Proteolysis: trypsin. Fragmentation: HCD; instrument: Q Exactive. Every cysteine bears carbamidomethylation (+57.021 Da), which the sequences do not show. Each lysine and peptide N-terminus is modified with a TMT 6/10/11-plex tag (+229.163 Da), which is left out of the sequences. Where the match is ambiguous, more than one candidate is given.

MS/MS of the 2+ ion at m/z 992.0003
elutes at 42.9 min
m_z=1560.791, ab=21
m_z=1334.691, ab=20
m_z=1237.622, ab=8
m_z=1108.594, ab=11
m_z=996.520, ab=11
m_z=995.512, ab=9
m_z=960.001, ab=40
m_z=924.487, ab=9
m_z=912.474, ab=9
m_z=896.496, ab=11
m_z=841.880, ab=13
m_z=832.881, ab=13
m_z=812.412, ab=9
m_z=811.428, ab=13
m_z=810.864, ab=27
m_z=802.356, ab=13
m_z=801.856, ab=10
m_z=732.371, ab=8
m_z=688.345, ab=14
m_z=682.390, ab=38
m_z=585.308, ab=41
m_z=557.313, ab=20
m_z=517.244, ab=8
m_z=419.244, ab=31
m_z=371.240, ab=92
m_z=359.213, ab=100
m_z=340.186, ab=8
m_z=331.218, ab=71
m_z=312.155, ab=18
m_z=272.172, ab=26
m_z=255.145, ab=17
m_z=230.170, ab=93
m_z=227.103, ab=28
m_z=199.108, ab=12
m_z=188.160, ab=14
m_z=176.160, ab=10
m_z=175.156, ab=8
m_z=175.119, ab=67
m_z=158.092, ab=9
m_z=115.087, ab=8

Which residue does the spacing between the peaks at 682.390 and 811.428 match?
It works out to 129.038, which fits glutamate (E) (residue mass 129.043).

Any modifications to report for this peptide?
Yes; oxidation on M7.

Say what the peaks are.
y1 = 175.12, y2 = 272.17, y3 = 371.24, y6 = 682.39, y7 = 811.43, y8 = 912.47, b1 = 359.21, b3 = 585.31, b6 = 924.49, y1-NH3 = 158.09, y2-NH3 = 255.15, y9-CH4SO = 995.51, y10-CH4SO = 1108.59, y12-CH4SO = 1334.69, y14-CH4SO = 1560.79, b9-CH4SO = 1237.62, a1 = 331.22, a3 = 557.31, a6 = 896.50, precursor-CH4SO++ = 960.00, int(PE-CO) = 199.11, int(PE) = 227.10, int(PVD) = 312.16, int(PEI) = 340.19, cleaved tag = 230.17

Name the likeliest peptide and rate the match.
* EPEPEIM[+15.9949]TEPVDVPR [near certain, 99%]

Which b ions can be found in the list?
b1, b3 and b6.

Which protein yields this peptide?
Ankyrin repeat domain-containing protein 1 (Ankrd1, Q9CR42), residues 109 to 123.

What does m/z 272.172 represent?
The ion y2 accounts for m/z 272.172: the last 2 residues (PR), charge 1+.